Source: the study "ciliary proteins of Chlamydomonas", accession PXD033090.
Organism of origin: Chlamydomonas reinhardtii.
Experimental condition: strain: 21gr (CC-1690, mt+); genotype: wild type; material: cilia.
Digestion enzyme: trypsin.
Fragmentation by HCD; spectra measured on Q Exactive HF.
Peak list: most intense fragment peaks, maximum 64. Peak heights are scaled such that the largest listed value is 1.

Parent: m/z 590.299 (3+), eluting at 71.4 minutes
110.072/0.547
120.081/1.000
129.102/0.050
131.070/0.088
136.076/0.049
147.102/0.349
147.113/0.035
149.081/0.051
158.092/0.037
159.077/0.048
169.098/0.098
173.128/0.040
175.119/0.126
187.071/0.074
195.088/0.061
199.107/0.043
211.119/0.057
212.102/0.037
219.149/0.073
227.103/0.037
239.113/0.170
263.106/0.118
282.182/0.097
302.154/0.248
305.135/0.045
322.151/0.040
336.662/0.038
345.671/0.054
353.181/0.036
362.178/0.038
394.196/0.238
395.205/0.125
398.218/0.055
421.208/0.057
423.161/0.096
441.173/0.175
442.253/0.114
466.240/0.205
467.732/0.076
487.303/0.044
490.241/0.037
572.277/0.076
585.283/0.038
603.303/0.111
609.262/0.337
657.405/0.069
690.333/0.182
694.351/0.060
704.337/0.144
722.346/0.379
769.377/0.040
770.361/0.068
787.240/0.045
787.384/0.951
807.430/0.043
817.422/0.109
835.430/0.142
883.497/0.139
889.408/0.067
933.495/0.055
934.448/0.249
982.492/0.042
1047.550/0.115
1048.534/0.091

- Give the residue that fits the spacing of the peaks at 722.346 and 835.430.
  The step is 113.084; leucine or isoleucine (L/I) has residue mass 113.084 and matches it.

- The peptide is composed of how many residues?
  16 residues in total.

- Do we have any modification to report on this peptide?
  Negative.

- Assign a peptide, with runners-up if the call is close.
  HTSDPALLFPSHAYGR (99%)

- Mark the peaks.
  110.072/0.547 Imm-H
120.081/1.000 Imm-F
129.102/0.050 n/a
131.070/0.088 n/a
136.076/0.049 Imm-Y
147.102/0.349 n/a
147.113/0.035 n/a
149.081/0.051 n/a
158.092/0.037 y1-NH3
159.077/0.048 n/a
169.098/0.098 internal PA
173.128/0.040 n/a
175.119/0.126 y1
187.071/0.074 n/a
195.088/0.061 n/a
199.107/0.043 n/a
211.119/0.057 a2
212.102/0.037 n/a
219.149/0.073 n/a
227.103/0.037 n/a
239.113/0.170 b2
263.106/0.118 n/a
282.182/0.097 internal PAL
302.154/0.248 y5^2+
305.135/0.045 b6^2+
322.151/0.040 internal PSH
336.662/0.038 y6-H2O^2+
345.671/0.054 y6^2+
353.181/0.036 n/a
362.178/0.038 n/a
394.196/0.238 y7^2+
395.205/0.125 y3
398.218/0.055 n/a
421.208/0.057 n/a
423.161/0.096 b4-H2O
441.173/0.175 b4
442.253/0.114 n/a
466.240/0.205 y4
467.732/0.076 y8^2+
487.303/0.044 n/a
490.241/0.037 n/a
572.277/0.076 n/a
585.283/0.038 n/a
603.303/0.111 y5
609.262/0.337 b6
657.405/0.069 n/a
690.333/0.182 y6
694.351/0.060 a7
704.337/0.144 b7-H2O
722.346/0.379 b7
769.377/0.040 b14^2+
770.361/0.068 y7-NH3
787.240/0.045 n/a
787.384/0.951 y7
807.430/0.043 n/a
817.422/0.109 b8-H2O
835.430/0.142 b8
883.497/0.139 n/a
889.408/0.067 n/a
933.495/0.055 n/a
934.448/0.249 y8
982.492/0.042 b9
1047.550/0.115 n/a
1048.534/0.091 n/a

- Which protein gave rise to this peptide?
  Uncharacterized protein (CHLRE_01g009800v5, A8JCZ9), residues 22 to 37.

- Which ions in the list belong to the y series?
  y1, y3, y4, y5, y6, y7 and y8.

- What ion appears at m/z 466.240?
  m/z 466.240 corresponds to y4, i.e. the last 4 residues (AYGR), charge 1+.